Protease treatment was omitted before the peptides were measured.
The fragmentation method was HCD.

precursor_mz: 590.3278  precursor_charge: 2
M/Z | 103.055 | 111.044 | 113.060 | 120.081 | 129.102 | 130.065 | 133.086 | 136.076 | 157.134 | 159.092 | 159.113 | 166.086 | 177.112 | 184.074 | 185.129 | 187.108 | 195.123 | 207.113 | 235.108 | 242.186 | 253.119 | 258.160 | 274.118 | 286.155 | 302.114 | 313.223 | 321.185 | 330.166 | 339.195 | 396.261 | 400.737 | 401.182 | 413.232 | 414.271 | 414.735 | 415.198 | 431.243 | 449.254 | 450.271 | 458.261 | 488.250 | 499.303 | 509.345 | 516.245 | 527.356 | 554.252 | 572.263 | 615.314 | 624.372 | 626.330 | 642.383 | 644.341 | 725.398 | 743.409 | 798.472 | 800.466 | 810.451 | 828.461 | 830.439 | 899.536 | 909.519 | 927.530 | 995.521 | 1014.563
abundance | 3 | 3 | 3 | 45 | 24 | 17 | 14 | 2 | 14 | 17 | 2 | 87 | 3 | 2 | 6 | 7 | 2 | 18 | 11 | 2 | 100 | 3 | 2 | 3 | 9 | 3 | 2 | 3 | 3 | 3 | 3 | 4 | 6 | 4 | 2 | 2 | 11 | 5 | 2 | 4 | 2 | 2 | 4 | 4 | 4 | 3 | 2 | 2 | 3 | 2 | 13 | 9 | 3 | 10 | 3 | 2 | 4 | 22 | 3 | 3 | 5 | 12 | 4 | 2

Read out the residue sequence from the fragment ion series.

Precursor at m/z 590.3278 and 2+, hence neutral mass 1178.641 Da.

With water plus a proton (19.018) as the starting point, the y ladder from the C-terminus reads:
y1 166.086: +147.068 = F
y2 253.119: +87.033 = S
y(n) 995.521: +742.402 = an unread stretch
From the last y ion to the whole peptide (MH+): 184.13 = a gap that fits A + L/I (order open)

b series (read from the N-terminus; start 1.007, a proton):
b2 185.129: +184.122 = a gap that fits A + L/I (order open)
b3 313.223: +128.094 = K
b4 414.271: +101.048 = T
b5 527.356: +113.085 = L/I
b6 642.383: +115.027 = D
b7 828.461: +186.078 = W
b8 927.530: +99.069 = V
b9 1014.563: +87.033 = S
Difference between MH+ less water and the last b ion: 147.07 = F

These singly charged ions give only part of the sequence: [gap 184.122]KTLDWVSF. Any L could be I.

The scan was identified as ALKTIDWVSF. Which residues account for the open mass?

The gap of 184.122 is AL, calculated 184.121.
Calculated mass 1178.634 Da; observed 1178.641 Da.

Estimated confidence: 99%
Fragment matches: 253.119 (y2); 166.086 (y1); 120.081 (imm. F); 828.461 (b7); 159.092 (imm. W); 157.134 (a2); 642.383 (b6); 927.530 (b8); 235.108 (y2-H2O); 302.114 (DW internal); 187.108 (VS internal); 185.129 (b2); 909.519 (b8-H2O); 414.271 (b4); 509.345 (b5-H2O); 527.356 (b5); 516.245 (TIDW internal); 995.521 (y8); 458.261 (KTID internal); 810.451 (b7-H2O); 401.182 (DWV internal); 899.536 (a8); 258.160 (WV-CO internal); 330.166 (TID internal); 624.372 (b6-H2O); 396.261 (b4-H2O); 313.223 (b3); 286.155 (WV internal); 1014.563 (b9); 414.735 (b7^2); 415.198 (IDW internal); 159.113 (VS-CO internal); 274.118 (DW-CO internal); 242.186 (LK internal); 800.466 (a7)